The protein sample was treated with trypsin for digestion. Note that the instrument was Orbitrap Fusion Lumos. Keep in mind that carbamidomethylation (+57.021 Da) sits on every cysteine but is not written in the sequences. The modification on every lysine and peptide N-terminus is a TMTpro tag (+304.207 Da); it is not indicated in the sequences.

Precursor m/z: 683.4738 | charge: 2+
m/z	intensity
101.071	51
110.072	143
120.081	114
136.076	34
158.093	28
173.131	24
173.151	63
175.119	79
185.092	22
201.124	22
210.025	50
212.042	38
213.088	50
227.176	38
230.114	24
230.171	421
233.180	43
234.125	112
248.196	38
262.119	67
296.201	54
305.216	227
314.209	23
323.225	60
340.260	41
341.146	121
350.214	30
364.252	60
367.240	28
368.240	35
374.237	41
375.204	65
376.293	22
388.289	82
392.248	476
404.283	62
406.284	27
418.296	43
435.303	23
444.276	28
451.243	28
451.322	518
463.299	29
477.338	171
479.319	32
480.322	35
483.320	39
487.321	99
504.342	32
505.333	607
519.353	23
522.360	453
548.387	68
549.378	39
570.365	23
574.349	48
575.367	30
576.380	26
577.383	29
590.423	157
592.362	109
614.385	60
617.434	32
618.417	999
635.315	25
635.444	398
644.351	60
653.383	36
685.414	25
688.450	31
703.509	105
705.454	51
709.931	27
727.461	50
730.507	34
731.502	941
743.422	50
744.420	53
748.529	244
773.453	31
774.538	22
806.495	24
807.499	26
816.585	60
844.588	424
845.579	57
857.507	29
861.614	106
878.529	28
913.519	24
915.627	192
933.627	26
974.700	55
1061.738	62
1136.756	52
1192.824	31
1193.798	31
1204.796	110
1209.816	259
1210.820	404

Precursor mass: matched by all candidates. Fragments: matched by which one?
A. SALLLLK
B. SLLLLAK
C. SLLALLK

(B)

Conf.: strong, 95%
Fragment matches: int. LL 227.176, whole tag 305.216, int. LLL 340.260, a1 364.252, b1 392.248, y1 451.322, a2 477.338, b2-H2O 487.321, b2 505.333, y2 522.360, a3 590.423, y3-H2O 617.434, b3 618.417, y3 635.444, a4 703.509, b4 731.502, y4 748.529, b5 844.588, y5 861.614, b6 915.627, y6 974.700